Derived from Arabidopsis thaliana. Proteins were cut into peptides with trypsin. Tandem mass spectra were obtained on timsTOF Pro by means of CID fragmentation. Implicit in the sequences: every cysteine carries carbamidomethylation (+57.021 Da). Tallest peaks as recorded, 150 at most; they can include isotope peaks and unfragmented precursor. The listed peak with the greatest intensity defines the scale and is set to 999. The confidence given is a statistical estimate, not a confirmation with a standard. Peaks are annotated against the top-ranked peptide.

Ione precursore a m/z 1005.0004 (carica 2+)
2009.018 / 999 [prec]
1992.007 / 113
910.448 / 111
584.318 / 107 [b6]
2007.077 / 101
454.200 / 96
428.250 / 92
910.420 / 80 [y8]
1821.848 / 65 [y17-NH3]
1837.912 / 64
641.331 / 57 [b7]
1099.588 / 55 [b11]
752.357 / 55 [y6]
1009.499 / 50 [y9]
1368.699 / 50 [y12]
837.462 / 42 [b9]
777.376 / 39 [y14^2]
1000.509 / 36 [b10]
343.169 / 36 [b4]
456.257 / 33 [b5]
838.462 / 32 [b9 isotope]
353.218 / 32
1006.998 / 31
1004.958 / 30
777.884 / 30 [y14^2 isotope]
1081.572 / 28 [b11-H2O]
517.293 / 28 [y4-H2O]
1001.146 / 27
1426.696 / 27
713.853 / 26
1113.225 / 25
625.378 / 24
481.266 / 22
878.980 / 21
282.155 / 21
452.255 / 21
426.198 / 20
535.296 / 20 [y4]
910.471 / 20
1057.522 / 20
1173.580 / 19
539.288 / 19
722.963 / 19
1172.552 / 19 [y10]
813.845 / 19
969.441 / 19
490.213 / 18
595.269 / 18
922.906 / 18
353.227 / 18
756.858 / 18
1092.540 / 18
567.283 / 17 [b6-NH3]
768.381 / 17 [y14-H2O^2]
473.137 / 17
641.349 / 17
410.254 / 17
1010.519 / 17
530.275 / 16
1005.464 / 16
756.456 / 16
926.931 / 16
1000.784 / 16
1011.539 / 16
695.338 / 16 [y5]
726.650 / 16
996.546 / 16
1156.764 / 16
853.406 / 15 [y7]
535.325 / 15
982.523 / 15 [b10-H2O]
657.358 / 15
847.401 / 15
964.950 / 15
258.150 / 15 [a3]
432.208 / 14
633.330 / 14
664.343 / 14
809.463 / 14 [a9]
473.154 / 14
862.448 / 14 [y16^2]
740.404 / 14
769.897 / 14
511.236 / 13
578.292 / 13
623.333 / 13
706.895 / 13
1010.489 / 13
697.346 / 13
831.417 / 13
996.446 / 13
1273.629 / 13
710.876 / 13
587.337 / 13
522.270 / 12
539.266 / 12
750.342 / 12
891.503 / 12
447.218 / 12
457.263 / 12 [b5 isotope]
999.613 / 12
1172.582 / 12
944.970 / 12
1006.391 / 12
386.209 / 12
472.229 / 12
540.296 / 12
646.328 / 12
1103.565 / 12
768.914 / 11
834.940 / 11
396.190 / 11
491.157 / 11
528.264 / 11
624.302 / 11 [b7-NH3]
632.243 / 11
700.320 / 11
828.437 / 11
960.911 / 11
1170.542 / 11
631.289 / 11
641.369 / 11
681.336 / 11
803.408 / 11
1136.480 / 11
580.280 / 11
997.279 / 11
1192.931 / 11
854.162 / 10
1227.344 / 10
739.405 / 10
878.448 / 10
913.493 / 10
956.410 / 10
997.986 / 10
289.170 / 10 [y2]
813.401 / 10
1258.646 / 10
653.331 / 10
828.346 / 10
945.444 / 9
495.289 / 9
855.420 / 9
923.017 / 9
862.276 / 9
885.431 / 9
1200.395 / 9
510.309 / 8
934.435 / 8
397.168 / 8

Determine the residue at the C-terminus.
R, that is, arginine.

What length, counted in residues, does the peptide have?
19 residues long.

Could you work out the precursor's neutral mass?
2007.986 Da = 2 × (m/z − 1.00728).

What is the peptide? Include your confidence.
GLDGIQGPVYVGTGCVFNR 99%

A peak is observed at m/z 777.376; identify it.
The peak at m/z 777.376 belongs to y14^2, i.e. the last 14 residues (QGPVYVGTGCVFNR), charge 2+.

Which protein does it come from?
Cellulose synthase A catalytic subunit 3 [UDP-forming] (CESA3, Q941L0), residues 604 to 622; number of other genes with the same peptide: 5.

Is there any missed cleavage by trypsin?
No missed sites.

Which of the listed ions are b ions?
b4, b5, b6, b7, b9, b10 and b11.